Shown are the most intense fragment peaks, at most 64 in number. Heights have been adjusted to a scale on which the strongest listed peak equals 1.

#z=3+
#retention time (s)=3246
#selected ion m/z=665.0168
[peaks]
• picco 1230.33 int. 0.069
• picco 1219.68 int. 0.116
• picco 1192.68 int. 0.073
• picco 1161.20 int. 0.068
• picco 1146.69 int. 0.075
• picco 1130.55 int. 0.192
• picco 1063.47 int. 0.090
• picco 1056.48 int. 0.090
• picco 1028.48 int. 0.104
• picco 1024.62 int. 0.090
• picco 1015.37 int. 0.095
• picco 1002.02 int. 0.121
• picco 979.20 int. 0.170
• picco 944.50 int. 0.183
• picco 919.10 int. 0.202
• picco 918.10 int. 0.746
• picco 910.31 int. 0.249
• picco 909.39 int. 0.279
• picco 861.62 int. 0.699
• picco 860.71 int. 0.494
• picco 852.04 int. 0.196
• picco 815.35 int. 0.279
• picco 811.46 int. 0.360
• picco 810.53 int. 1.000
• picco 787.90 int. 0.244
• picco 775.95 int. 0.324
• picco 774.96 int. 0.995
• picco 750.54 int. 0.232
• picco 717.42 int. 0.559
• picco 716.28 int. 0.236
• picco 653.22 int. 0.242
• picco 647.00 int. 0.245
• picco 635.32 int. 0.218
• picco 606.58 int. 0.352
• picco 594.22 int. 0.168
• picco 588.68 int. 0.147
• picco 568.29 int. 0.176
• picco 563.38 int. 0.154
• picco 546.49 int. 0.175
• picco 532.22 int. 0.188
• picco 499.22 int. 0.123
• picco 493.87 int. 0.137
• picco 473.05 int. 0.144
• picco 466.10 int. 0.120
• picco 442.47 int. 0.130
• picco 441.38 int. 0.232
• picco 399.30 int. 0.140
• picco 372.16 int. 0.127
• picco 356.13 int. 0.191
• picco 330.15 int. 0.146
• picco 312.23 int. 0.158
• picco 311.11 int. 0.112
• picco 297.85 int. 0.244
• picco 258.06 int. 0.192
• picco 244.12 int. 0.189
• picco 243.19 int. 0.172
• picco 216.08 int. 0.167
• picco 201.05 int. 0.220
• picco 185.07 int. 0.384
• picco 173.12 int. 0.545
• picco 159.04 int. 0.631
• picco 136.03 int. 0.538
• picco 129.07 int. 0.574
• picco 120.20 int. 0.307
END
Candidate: ASNTADTLFQEVLGRKDK (confident)
PTMs: none; Calculated mass: 1992.0276 Da; Mass error: +0.5 ppm; Bonds covered: 9 of 17; Protein match: Exocyst complex component 2 (Exoc2, Q9D4H1); Location: 249-266; Stretches of unproven order: A1-S2, T7-L8, F9-Q10, L13-K18
Ion assignments: 716.28 [y6]; 815.35 [y7]; 944.50 [y8]; 1219.68 [y10]; 717.42 [y12^2]; 774.96 [y13^2]; 810.53 [y14^2]; 860.71 [y15^2]; 918.10 [y16^2]; 159.04 [b2]; 129.07 [y1-H2O]; 372.16 [y3-H2O]; 852.04 [y15-H2O^2]; 356.13 [b4-H2O]; 1161.20 [b11-NH3]; 120.20 [F immonium]

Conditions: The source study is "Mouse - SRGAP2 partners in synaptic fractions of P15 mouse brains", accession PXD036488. Sampled organism(s): Mus musculus. Sample details: strain: Swiss; material: brain synaptic membrane fraction; time: postnatal day 15; extract: co-immunoprecipitation, on-bead tryptic digest. The proteins had been digested by trypsin. Instrument: Orbitrap Fusion, HCD. Low-resolution MS/MS; allow 0.5 m/z on fragment masses.